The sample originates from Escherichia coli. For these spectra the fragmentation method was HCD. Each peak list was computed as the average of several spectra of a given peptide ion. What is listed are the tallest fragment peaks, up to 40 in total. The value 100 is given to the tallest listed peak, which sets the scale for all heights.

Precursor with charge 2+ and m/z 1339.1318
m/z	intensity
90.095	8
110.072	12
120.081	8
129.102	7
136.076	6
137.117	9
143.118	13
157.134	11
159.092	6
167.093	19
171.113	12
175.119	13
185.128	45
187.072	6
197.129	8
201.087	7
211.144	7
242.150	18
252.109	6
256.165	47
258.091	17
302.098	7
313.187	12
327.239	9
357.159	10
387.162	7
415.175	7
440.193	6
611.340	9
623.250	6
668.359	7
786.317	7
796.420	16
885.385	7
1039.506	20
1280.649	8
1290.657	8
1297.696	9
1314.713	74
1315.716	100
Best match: no confident match